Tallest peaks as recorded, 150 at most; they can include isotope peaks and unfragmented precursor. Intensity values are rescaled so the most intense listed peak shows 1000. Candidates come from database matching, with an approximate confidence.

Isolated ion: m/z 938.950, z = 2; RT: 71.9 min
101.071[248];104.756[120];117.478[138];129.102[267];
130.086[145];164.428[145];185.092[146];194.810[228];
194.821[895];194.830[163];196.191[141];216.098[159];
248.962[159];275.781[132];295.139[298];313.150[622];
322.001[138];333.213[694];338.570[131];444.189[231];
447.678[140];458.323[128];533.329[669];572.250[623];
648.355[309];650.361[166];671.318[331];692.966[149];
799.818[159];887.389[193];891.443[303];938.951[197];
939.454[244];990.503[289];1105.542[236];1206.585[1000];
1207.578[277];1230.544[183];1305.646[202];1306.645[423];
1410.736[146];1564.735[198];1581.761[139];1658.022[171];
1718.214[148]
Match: PSQMQVTDVQDN[Deamidated]SISVK, probability 98%
Elemental formula: C77H129N21O31S
Share of listed intensity explained: 64%
Organism: Homo sapiens
Measured neutral mass: 1875.885 Da
Fragment matches: 333.21 -> y_3+, 533.33 -> y_5+, 648.36 -> y_6+, 891.44 -> y_8+, 990.50 -> y_9+, 1105.54 -> y_10+, 1206.59 -> y_11+, 1305.65 -> y_12+, 1564.74 -> y_14+, 185.09 -> b_2+, 313.15 -> b_3+, 444.19 -> b_4+, 572.25 -> b_5+, 671.32 -> b_6+, 887.39 -> b_8+, 129.10 -> y_1-H2O+, 130.09 -> y_1-NH3+, 295.14 -> b_3-H2O+, 938.95 -> parent++, 216.10 -> int SQ, 101.07 -> Q immonium, 939.45 -> parent++ 13C, 1207.58 -> y_11+ 13C

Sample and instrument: This one is from Homo sapiens. enzyme=trypsin. Ions fragmented via HCD.